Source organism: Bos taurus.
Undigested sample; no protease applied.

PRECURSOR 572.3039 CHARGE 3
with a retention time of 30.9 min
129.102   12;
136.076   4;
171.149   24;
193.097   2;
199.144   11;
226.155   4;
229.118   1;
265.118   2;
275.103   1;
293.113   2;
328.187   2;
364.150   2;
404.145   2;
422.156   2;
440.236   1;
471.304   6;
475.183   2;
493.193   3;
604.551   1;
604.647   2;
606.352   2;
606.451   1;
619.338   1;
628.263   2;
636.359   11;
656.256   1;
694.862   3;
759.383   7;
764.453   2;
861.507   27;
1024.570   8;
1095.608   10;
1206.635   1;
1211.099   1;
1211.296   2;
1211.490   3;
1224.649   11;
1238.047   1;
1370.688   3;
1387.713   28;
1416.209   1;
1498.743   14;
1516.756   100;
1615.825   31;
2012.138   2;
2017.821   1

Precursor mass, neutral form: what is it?
1713.890 Da; that is (m/z − 1.00728) times 3.

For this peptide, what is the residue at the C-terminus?
The residue is glutamine (Q).

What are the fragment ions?
y12 at 1516.756, y13 at 1615.825, y11 at 1387.713, y7 at 861.507, a2 at 171.149, y12-H2O at 1498.743, b2 at 199.144, y5 at 636.359, y10 at 1224.649, y9 at 1095.608, y8 at 1024.570, int PK at 226.155, imm(Y) at 136.076, int EYEA at 493.193, y11-NH3 at 1370.688, int EY at 293.113, b3 at 328.187, int YEA at 364.150, int EYE at 422.156, y6 at 764.453, int EYE-H2O at 404.145, int EY-CO at 265.118, y10-H2O at 1206.635, int VE at 229.118, int EY-H2O at 275.103, y3 at 440.236

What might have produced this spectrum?
* VVEYEAYPKPVHRQ	0.99

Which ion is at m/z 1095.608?
At m/z 1095.608: y9, corresponding to the last 9 residues (AYPKPVHRQ), charge 1+.

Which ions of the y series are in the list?
y3, y5, y6, y7, y8, y9, y10, y11, y12 and y13.

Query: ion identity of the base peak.
m/z 1516.756 corresponds to y12, i.e. the last 12 residues (EYEAYPKPVHRQ), charge 1+.